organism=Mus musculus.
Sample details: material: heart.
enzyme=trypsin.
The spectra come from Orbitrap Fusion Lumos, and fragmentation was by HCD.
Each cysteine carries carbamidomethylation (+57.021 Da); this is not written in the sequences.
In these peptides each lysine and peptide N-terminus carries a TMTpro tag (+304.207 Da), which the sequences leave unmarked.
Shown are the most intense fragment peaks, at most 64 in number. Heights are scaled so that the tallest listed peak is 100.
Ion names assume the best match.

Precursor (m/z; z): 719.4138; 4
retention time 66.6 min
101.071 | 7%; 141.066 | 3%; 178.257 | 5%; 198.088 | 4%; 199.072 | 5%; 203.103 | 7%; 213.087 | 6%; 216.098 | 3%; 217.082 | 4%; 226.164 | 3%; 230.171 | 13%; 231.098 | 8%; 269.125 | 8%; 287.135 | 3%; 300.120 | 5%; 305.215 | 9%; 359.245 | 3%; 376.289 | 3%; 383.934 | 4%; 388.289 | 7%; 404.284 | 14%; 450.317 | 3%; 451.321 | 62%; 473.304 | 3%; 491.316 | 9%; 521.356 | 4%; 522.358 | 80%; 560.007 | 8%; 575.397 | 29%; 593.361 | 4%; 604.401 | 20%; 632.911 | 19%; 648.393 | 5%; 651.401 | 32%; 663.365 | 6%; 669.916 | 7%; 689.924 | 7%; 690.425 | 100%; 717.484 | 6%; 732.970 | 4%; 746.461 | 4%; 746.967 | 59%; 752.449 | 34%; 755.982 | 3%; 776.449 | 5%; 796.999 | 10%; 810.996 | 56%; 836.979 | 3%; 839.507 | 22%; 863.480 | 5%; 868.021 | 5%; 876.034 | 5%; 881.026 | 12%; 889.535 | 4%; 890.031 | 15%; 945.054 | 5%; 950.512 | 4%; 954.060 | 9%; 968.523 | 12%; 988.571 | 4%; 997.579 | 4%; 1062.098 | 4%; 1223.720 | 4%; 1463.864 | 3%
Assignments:
- 101.071: immonium Q
- 198.088: QS-H2O internal
- 199.072: SE-H2O internal
- 203.103: ET-CO internal
- 213.087: ET-H2O internal
- 216.098: QS internal
- 217.082: SE internal
- 226.164: y1++
- 231.098: ET internal
- 269.125: QGT-H2O internal
- 287.135: QGT internal
- 305.215: cleaved tag
- 376.289: a1
- 404.284: b1
- 451.321: y1
- 473.304: b2-H2O
- 491.316: b2
- 522.358: y2
- 575.397: b5++
- 604.401: b3
- 632.911: b6++
- 651.401: y3
- 663.365: KDD internal
- 690.425: b7++
- 717.484: b4
- 746.967: b8++
- 752.449: y4
- 776.449: LKDD internal
- 810.996: b9++
- 839.507: b10++
- 863.480: y5-H2O
- 881.026: b11-H2O++
- 890.031: b11++
- 945.054: b12-H2O++
- 950.512: y6-H2O
- 954.060: b12++
- 968.523: y6
- 988.571: b13-H2O++
- 997.579: b13++
- 1062.098: b14++
Sequences that fit: {"VSLLKDDLQGTQSETEAK": 0.99}
Mods: only the fixed ones; Chemical formula: C106[13C]21H215N25[15N]6O42; Explained intensity: 85%; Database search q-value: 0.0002; Source protein: Sarcolemmal membrane-associated protein (Slmap, Q3URD3); Protein positions: 496-513; Taxon: Mus musculus; Stretches of unproven order: none